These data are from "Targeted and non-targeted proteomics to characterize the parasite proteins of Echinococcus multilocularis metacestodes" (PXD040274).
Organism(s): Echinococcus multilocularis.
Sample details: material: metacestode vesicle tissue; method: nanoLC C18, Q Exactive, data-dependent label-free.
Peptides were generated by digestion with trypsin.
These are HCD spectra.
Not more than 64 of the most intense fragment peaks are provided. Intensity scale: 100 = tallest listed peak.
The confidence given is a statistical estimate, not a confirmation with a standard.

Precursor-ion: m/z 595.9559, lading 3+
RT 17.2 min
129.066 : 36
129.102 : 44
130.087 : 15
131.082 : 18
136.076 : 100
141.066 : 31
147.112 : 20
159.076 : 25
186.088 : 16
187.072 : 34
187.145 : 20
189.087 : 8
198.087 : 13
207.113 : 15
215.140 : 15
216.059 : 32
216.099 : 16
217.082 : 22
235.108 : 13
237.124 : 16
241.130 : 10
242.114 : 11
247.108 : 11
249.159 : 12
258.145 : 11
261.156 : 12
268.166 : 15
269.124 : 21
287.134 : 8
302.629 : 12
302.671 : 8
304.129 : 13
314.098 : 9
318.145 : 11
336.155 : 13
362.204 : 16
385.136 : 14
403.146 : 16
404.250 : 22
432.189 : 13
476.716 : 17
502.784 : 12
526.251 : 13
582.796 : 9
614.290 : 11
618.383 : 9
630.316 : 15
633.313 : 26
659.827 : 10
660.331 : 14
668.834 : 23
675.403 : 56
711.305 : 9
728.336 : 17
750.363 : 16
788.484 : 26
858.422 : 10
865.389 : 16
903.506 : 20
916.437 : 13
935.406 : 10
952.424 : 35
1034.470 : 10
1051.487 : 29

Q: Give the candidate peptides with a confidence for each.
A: AGGTYATIVSHNHDTNK
Match confidence: 99%

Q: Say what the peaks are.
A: 129.066 b2, 129.102 y1-H2O, 130.087 y1-NH3, 131.082 y2++, 136.076 immonium Y, 141.066 internal-GT-H2O, 147.112 y1, 159.076 internal-GT, 186.088 b3, 187.145 internal-TI-CO, 189.087 internal-DT-CO, 198.087 internal-TN-H2O, 207.113 internal-YA-CO, 215.140 internal-TI, 216.099 internal-TN, 217.082 internal-DT, 235.108 internal-YA, 261.156 y2, 269.124 b4-H2O, 287.134 b4, 318.145 internal-TYA-H2O, 336.155 internal-TYA, 362.204 y3, 432.189 b5-H2O, 476.716 y8++, 526.251 y9++, 582.796 y10++, 614.290 y5, 633.313 y11++, 659.827 y12-H2O++, 660.331 y12-H2O++ isotope, 668.834 y12++, 711.305 y6-NH3, 728.336 y6, 750.363 y13++, 865.389 y7, 935.406 y8-NH3, 952.424 y8, 1034.470 y9-NH3, 1051.487 y9

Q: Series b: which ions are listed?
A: b2, b3 and b4.

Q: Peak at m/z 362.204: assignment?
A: The peak at m/z 362.204 belongs to y3, i.e. the last 3 residues (TNK), charge 1+.

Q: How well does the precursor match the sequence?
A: +0.9 ppm, based on a calculated m/z of 595.9553.